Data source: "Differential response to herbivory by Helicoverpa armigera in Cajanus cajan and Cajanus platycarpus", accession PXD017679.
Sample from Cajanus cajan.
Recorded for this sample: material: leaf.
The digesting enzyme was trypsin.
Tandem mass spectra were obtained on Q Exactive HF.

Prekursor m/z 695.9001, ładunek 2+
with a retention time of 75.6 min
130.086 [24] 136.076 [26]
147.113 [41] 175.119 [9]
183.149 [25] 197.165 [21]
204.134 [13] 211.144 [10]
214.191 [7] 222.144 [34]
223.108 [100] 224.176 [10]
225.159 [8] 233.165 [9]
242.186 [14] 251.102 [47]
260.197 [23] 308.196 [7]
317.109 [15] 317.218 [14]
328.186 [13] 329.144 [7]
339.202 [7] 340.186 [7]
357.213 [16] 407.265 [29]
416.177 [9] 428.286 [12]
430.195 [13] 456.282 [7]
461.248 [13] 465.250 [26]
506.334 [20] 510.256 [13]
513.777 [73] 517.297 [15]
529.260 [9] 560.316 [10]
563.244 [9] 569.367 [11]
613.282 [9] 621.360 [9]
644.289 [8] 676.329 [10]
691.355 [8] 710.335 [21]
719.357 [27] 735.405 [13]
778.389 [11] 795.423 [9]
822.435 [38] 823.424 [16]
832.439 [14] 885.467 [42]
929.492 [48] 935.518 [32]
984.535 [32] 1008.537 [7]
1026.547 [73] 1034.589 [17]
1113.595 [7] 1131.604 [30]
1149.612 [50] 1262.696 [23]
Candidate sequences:
* KLDVLSNDVFIK (prob. 0.99)
Mods: none
Elemental formula: C64H107N15O19
Theoretical neutral mass: 1389.7868 Da
Mass error: -0.8 ppm
Bonds covered: 11 of 11
Taxon: Cajanus cajan
Residues the ladder does not order: none
Labelled peaks:
130.086 [24](y1-NH3+) 136.076 [26](n/a)
147.113 [41](y1+) 175.119 [9](n/a)
183.149 [25](n/a) 197.165 [21](n/a)
204.134 [13](n/a) 211.144 [10](n/a)
214.191 [7](a2+) 222.144 [34](n/a)
223.108 [100](n/a) 224.176 [10](b2-H2O+)
225.159 [8](b2-NH3+) 233.165 [9](n/a)
242.186 [14](b2+) 251.102 [47](n/a)
260.197 [23](y2+) 308.196 [7](n/a)
317.109 [15](SND internal) 317.218 [14](n/a)
328.186 [13](LDV internal) 329.144 [7](NDV internal)
339.202 [7](b3-H2O+) 340.186 [7](b3-NH3+)
357.213 [16](b3+) 407.265 [29](y3+)
416.177 [9](SNDV internal) 428.286 [12](a4+)
430.195 [13](LSND internal) 456.282 [7](b4+)
461.248 [13](n/a) 465.250 [26](n/a)
506.334 [20](y4+) 510.256 [13](n/a)
513.777 [73](n/a) 517.297 [15](n/a)
529.260 [9](n/a) 560.316 [10](n/a)
563.244 [9](n/a) 569.367 [11](b5+)
613.282 [9](n/a) 621.360 [9](y5+)
644.289 [8](n/a) 676.329 [10](n/a)
691.355 [8](n/a) 710.335 [21](n/a)
719.357 [27](n/a) 735.405 [13](y6+)
778.389 [11](n/a) 795.423 [9](n/a)
822.435 [38](y7+) 823.424 [16](n/a)
832.439 [14](n/a) 885.467 [42](b8+)
929.492 [48](n/a) 935.518 [32](y8+)
984.535 [32](b9+) 1008.537 [7](n/a)
1026.547 [73](n/a) 1034.589 [17](y9+)
1113.595 [7](b10-H2O+) 1131.604 [30](b10+)
1149.612 [50](y10+) 1262.696 [23](y11+)